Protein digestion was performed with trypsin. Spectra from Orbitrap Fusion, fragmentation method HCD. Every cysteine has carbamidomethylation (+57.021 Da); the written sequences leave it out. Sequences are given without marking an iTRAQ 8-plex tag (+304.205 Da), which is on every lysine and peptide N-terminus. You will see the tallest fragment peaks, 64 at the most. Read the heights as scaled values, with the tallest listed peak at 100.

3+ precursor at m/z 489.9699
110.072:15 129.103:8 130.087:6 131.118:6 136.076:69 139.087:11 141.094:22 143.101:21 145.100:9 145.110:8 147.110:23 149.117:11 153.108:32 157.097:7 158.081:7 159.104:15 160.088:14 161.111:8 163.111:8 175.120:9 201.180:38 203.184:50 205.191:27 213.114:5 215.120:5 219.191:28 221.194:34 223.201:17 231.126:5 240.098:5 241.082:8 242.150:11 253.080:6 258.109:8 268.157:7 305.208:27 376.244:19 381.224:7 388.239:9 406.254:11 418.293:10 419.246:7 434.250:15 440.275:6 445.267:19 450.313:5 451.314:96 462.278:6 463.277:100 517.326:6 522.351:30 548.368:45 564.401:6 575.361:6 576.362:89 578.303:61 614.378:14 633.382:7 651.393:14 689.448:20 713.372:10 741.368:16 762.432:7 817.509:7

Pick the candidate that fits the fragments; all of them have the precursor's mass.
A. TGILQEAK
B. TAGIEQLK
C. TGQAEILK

A
Matched fragment ions of the b and y series: 8 for A, 3 for B and 4 for C.

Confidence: 99%
Peak labels: {"463.277": "b2", "451.314": "y1", "576.362": "b3", "548.368": "a3", "522.351": "y2", "305.208": "intact tag", "689.448": "b4", "445.267": "b2-H2O", "651.393": "y3", "406.254": "b1", "381.224": "y4-H2O++", "762.432": "y4-NH3", "817.509": "b5", "633.382": "y3-H2O"}